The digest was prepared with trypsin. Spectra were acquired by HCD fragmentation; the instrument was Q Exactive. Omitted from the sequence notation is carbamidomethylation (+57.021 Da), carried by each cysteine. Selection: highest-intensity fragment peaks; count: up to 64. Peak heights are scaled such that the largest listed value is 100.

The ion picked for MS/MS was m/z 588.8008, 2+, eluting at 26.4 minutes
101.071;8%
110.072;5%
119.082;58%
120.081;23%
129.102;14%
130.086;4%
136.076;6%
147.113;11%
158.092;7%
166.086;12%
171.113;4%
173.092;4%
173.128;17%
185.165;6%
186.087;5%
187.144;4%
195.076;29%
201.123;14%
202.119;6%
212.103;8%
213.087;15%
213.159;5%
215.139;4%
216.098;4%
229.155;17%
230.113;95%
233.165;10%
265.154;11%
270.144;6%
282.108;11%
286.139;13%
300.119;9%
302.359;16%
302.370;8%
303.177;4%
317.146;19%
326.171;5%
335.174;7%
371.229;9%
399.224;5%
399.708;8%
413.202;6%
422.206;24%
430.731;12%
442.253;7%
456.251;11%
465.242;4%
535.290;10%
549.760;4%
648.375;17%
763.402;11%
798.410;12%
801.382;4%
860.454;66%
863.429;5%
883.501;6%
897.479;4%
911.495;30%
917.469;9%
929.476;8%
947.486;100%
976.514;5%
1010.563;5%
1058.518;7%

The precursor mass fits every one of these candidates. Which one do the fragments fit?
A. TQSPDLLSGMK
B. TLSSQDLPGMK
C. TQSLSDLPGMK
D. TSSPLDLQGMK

A, TQSPDLLSGMK. In terms of matched b and y ions, the counts are 11 for A, 3 for B, 7 for C and 2 for D.

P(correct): 99%
Annotation:
947.486  y9
230.113  b2
860.454  y8
422.206  y4
317.146  b3
648.375  y6
173.128  int LS-CO
213.087  b2-NH3
129.102  y1-H2O
201.123  int LS
430.731  y8^2
147.113  y1
763.402  y7
535.290  y5
300.119  b3-NH3
371.229  int LLSG
212.103  b2-H2O
929.476  y9-H2O
101.071  Imm-Q
1058.518  y10-NH3
335.174  y3
202.119  a2
413.202  int SPDL
326.171  int PDL
216.098  int QS
465.242  y9-H2O^2
130.086  y1-NH3